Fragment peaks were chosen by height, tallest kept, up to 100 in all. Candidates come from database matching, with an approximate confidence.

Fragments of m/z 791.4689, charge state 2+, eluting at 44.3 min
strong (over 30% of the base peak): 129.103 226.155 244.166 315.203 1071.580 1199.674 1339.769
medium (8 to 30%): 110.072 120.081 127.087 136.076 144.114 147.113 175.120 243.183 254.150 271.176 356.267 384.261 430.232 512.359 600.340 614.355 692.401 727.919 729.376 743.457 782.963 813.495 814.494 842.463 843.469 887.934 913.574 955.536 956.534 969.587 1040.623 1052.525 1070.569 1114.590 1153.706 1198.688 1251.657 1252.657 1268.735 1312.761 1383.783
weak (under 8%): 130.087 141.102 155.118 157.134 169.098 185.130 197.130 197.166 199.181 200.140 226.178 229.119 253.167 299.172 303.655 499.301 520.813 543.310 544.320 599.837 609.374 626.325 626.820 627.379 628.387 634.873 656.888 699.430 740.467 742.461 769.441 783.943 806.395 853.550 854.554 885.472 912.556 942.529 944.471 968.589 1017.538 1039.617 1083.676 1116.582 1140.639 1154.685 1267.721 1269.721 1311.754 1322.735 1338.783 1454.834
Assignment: KAAIKDLLDAIDAPK
Conf.: very high
Alternatives: nothing close
PTMs: none
Chemical formula: C71H124N18O22
Monoisotopic mass: 1580.9138 Da
Explained intensity: 46%
Bonds covered: 13 of 14
Ion assignments: y1-H2O 129.103; y1-NH3 130.087; y1 147.113; b2 200.140; y2-H2O 226.155; a3 243.183; y2 244.166; b3-H2O 253.167; b3-NH3 254.150; b3 271.176; y3 315.203; a4 356.267; b4 384.261; y4 430.232; b5 512.359; y5 543.310; y11 2+ 599.837; b6-H2O 609.374; y6 614.355; b6 627.379; y7 729.376; b7 740.467; precursor-NH3 2+ 782.963; y8 842.463; b8 853.550; y9 955.536; b9 968.589; b10 1039.617; y10 1070.569; y11 1198.688; b12 1267.721; y12 1311.754; b13 1338.783

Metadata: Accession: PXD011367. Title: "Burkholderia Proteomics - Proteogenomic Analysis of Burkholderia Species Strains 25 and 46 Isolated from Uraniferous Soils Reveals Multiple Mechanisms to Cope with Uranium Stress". The sample is from Burkholderia sp. H5.7(2011). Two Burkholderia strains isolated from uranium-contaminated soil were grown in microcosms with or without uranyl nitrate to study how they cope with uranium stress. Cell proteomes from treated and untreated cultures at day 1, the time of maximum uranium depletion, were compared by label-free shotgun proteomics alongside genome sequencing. Protein digestion was performed with trypsin. MS used: Q Exactive.